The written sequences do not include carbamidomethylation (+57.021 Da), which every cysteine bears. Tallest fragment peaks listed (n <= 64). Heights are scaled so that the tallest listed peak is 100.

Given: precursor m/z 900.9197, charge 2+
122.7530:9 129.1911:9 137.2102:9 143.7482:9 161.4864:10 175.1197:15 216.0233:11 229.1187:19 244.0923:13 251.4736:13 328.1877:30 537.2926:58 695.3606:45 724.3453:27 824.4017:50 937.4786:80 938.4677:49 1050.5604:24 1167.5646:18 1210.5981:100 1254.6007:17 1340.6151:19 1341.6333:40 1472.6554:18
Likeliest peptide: EAGEGFCILESAPAGHR, probability 0.90
Molecular formula: C76H117N23O26S
Precursor error: -0.7 ppm
Bond coverage: 7 of 16
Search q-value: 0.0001
Observed mass: 1799.825 Da
Order not fixed by the main ion series: E1-F6, S11-A12, P13-H16
Labelled peaks: 175.1197 is y1 | 244.0923 is internal-GEG | 537.2926 is y5 | 695.3606 is y7 | 824.4017 is y8 | 937.4786 is y9 | 1050.5604 is y10 | 1210.5981 is y11 | 1340.6151 is y12-NH3

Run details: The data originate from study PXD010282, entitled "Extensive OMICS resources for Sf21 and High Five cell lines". The study covers Spodoptera frugiperda and Trichoplusia ni. Sample conditions: strain: High Five; material: cells; extract: tryptic peptides, high pH reversed-phase prefractionated; method: MaxQuant Andromeda peak list, HCD FTMS. Proteolytic enzyme: trypsin. Charge deconvolution was applied to those fragments whose charge was readable.